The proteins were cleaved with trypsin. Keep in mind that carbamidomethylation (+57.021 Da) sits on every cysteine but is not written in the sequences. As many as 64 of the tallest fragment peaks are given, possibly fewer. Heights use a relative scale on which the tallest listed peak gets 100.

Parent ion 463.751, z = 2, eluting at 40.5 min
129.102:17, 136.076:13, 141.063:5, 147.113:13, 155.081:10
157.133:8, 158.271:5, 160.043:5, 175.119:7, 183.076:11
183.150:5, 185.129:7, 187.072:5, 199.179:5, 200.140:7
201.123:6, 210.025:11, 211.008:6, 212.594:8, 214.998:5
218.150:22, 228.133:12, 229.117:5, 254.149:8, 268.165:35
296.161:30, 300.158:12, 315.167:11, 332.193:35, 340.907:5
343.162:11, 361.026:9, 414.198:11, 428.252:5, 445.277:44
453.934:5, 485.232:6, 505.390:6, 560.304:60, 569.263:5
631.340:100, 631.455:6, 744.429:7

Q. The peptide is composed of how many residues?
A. The peptide is 9 residues long.

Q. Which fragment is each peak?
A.
147.113 → y1
332.193 → y3
445.277 → y4
631.340 → y6
744.429 → y7
183.076 → b2
296.161 → b3
129.102 → y1-H2O
315.167 → y3-NH3
428.252 → y4-NH3
155.081 → a2
268.165 → a3
157.133 → int AL-CO
185.129 → int AL
187.072 → int GE
300.158 → int LGE

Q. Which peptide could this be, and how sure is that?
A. (pyro)-QALGELQGK
Estimated probability: 98%
Alternative assignments: nothing close

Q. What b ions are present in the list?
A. b2 and b3.

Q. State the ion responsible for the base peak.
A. Peak at m/z 631.340, assigned y6: the last 6 residues (GELQGK), charge 1+.